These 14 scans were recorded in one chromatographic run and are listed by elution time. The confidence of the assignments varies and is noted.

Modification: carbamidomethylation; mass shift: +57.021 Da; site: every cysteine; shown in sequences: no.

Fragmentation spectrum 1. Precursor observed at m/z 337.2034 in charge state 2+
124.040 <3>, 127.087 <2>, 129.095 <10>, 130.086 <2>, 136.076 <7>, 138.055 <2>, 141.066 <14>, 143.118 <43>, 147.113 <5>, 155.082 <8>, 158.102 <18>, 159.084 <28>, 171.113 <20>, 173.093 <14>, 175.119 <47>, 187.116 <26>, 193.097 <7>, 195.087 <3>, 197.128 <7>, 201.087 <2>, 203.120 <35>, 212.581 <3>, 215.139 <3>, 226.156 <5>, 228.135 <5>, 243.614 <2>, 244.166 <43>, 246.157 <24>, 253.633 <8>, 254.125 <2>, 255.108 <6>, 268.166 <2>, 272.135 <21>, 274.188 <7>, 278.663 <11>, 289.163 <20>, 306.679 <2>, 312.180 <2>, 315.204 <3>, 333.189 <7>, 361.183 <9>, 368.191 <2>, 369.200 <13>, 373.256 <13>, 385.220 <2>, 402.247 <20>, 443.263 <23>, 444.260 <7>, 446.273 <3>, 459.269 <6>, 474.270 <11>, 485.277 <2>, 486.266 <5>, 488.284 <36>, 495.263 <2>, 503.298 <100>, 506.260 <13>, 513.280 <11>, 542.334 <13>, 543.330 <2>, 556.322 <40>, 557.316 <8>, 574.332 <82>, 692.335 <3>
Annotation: nothing assigned
ID: unknown

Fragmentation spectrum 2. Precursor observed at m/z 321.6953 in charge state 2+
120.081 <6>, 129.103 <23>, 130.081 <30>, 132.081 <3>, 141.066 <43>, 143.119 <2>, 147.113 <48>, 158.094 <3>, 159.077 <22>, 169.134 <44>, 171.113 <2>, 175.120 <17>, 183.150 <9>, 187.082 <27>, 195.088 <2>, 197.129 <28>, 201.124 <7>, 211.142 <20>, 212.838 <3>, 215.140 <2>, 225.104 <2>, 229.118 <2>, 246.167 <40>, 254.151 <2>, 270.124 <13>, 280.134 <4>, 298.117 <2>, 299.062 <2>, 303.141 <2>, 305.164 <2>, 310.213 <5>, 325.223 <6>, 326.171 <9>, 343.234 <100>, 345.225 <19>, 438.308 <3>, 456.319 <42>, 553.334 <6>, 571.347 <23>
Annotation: nothing assigned
ID: no confident match

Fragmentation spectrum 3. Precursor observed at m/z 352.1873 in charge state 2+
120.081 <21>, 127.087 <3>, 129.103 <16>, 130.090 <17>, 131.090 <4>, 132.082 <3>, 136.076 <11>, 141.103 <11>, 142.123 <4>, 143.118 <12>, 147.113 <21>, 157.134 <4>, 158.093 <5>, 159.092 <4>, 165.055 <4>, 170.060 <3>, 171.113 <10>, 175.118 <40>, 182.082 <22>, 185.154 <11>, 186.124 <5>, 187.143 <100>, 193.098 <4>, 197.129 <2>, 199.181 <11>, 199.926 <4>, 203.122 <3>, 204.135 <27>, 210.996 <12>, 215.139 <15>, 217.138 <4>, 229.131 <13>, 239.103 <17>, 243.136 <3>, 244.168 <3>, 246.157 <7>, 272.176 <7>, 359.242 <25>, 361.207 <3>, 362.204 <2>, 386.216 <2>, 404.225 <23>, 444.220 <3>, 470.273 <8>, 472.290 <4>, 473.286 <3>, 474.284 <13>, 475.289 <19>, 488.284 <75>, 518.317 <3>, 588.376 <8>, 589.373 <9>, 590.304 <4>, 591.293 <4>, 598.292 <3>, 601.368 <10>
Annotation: nothing assigned
ID: no reliable match

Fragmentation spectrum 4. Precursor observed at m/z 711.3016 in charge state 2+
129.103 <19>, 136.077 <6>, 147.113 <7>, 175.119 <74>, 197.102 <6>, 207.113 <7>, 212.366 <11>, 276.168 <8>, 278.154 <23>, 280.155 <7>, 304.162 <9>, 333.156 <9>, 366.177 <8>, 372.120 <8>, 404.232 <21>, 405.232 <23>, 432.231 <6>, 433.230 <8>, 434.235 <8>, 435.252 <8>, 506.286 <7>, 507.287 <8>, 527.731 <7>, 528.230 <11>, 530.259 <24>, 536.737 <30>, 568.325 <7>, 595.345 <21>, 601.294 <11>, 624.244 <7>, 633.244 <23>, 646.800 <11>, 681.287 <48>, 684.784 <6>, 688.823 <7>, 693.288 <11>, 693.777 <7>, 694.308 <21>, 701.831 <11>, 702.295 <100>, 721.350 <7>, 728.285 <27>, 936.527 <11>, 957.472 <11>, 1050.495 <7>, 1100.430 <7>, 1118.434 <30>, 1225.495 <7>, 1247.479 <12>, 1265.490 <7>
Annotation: nothing assigned
ID: unassigned

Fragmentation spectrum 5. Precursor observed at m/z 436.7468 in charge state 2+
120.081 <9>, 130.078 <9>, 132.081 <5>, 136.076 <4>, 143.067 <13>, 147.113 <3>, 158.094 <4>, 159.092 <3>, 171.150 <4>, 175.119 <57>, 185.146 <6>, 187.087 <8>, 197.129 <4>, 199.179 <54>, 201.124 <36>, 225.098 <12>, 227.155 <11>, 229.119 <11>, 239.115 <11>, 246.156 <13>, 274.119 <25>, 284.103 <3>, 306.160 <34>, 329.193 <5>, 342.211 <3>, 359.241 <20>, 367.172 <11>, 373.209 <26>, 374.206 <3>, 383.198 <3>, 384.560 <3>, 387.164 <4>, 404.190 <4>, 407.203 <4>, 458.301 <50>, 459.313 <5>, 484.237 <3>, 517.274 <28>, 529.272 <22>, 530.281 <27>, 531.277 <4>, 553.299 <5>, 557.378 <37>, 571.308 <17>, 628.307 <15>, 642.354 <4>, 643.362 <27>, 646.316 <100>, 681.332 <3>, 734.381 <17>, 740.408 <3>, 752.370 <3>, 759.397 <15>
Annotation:
y1: 175.119
y3: 404.190
y4: 517.274
y5: 646.316
y6: 759.397
y1-NH3: 158.094
y3-NH3: 387.164
y5-H2O: 628.307
a2: 199.179
ID: LIEINDR
Chance of being right: 0.90
Precursor mass error: +3.1 ppm; Source protein: Ribosomal RNA large subunit methyltransferase E (rlmE, Q578H4)
Probably mixed in: THQLNSAVVLAR, 3+, precursor 436.92. Ions: b2 239.115, y2 246.156, y3 359.241, b3 367.172, y5 557.378, b6 681.332, b7 752.370

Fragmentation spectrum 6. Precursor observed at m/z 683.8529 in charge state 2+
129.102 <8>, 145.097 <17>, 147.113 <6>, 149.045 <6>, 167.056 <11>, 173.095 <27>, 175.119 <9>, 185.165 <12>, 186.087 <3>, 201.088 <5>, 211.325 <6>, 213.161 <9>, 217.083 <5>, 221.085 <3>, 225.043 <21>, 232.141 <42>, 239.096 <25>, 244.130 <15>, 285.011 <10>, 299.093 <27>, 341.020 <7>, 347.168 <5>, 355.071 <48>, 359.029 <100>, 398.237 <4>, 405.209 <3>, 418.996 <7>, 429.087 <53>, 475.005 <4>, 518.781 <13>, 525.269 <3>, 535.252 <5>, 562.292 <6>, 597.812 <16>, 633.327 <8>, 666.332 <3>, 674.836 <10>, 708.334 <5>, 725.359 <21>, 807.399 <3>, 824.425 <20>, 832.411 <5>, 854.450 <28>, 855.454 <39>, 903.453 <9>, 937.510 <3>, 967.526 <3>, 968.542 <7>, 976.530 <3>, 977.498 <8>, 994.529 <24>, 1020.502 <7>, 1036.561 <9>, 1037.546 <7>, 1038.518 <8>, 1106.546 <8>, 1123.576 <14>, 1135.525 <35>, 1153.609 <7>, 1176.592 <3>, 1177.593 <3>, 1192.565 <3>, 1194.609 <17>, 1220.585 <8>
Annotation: nothing assigned
ID: no confident match

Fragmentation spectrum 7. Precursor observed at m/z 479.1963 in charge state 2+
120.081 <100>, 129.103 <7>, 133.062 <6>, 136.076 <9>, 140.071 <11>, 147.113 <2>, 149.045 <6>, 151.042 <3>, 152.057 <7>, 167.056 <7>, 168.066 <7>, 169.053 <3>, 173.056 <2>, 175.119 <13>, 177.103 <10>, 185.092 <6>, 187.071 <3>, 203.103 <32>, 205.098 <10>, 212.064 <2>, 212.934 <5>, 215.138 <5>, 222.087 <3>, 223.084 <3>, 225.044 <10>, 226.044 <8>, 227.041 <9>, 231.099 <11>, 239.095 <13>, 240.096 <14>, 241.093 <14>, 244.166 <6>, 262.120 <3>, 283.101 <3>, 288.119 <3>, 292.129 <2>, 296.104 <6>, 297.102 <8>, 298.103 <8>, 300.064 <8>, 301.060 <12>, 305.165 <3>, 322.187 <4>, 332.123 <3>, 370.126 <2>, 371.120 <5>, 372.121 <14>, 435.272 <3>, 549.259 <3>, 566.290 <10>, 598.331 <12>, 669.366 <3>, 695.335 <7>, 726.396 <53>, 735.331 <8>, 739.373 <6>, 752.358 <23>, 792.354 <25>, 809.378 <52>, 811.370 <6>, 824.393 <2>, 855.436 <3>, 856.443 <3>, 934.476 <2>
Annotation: nothing assigned
ID: unknown

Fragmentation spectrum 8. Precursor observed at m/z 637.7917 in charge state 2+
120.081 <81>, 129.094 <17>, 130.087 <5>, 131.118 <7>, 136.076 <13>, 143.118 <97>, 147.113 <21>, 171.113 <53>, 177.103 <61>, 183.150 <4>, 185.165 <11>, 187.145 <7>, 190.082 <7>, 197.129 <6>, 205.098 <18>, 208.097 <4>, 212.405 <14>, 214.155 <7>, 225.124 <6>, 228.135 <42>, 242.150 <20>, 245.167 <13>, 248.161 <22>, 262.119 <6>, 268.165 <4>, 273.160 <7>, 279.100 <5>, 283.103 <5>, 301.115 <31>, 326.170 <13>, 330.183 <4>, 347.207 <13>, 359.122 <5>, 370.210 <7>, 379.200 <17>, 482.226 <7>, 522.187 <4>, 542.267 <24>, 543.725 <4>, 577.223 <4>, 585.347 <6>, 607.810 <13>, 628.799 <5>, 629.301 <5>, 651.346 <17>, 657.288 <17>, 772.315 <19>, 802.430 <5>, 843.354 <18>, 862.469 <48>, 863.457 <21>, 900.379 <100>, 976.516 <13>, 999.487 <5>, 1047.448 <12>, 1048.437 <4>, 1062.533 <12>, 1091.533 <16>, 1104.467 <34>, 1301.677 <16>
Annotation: nothing assigned
ID: unassigned

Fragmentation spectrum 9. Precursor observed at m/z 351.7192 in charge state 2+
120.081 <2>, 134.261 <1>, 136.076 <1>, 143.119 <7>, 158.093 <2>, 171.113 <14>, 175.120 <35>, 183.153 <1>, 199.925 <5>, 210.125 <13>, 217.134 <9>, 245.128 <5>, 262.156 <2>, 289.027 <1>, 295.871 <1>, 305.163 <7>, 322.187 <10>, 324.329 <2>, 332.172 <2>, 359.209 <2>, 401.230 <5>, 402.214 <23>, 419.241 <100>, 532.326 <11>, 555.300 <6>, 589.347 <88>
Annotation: nothing assigned
ID: none found

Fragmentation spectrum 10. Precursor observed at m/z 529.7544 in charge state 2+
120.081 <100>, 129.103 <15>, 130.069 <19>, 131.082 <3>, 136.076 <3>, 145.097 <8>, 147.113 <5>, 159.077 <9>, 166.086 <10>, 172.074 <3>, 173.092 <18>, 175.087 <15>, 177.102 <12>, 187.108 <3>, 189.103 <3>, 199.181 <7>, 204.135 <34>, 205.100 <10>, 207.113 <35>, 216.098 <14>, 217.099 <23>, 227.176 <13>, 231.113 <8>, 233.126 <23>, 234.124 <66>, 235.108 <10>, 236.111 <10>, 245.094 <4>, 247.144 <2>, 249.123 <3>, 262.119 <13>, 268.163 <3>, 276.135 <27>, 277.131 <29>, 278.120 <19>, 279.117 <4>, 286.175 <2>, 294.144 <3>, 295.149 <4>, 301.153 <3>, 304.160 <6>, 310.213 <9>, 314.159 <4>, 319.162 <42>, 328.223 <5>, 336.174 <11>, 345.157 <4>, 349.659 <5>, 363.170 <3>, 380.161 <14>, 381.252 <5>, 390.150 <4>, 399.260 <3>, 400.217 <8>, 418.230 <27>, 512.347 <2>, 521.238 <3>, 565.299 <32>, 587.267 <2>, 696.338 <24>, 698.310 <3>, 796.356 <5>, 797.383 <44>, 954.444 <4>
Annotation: nothing assigned
ID: not identified

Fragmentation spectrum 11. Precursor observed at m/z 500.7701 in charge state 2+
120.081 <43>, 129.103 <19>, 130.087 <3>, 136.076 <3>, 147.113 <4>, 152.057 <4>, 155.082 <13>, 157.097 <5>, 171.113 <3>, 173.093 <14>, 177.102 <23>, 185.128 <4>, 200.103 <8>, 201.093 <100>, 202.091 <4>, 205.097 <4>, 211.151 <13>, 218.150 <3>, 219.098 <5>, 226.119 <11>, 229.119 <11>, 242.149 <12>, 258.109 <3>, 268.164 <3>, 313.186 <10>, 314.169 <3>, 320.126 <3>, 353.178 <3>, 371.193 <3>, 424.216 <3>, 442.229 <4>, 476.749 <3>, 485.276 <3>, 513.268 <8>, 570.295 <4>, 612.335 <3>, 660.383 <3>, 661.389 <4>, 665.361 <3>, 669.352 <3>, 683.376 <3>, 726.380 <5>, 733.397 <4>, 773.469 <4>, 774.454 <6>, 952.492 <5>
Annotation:
y2: 219.098
b3: 314.169
b4: 371.193
b5: 442.229
b6: 513.268
b8: 683.376
y7-H2O: 612.335
y8-H2O: 669.352
b5-H2O: 424.216
b8-H2O: 665.361
a2: 173.093
ID: AELGAALGVEA
Chance of being right: 0.90
Precursor mass error: +2.0 ppm; Source protein: 5'-nucleotidase SurE (surE, Q57DM1)

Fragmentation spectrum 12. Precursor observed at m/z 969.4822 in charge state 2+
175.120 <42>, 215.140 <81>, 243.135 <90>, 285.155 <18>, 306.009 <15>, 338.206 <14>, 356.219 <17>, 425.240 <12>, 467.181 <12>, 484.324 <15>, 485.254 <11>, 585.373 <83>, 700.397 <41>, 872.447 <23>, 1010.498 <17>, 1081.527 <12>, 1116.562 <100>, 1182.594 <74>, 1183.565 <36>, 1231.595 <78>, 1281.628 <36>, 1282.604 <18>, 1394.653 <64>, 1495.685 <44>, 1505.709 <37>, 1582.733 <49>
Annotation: nothing assigned
ID: no reliable match

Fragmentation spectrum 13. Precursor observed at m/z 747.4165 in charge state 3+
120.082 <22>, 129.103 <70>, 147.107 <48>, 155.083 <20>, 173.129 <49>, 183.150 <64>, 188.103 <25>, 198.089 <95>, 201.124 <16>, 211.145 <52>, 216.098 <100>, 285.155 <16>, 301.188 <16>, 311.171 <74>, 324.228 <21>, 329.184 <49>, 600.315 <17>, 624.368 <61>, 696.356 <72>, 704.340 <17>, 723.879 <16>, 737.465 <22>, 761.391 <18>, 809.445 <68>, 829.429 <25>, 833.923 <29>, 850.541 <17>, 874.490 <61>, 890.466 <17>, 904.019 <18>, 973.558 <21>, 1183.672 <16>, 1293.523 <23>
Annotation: nothing assigned
ID: no peptide assigned

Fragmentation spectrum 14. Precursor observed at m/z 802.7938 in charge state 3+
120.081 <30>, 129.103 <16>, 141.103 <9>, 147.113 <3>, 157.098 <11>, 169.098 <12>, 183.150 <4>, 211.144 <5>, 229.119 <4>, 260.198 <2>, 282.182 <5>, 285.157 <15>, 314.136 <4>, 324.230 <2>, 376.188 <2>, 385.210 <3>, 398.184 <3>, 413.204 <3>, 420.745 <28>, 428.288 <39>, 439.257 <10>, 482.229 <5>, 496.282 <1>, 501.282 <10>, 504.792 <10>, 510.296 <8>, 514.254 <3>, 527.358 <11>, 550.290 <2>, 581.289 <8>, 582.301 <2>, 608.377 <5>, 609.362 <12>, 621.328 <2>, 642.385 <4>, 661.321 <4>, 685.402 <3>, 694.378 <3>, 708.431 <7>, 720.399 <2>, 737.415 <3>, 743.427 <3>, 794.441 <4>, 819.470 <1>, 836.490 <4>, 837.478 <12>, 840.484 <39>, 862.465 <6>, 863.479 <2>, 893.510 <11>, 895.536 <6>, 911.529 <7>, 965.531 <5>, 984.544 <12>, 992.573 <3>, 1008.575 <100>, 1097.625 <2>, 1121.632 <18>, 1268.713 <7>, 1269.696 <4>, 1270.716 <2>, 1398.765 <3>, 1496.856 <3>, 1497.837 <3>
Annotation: nothing assigned
ID: unassigned

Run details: Origin (species): Brucella abortus. Experimental condition: strain: 104-M; material: cells. Digestion protease: trypsin. Spectrometer: Q Exactive.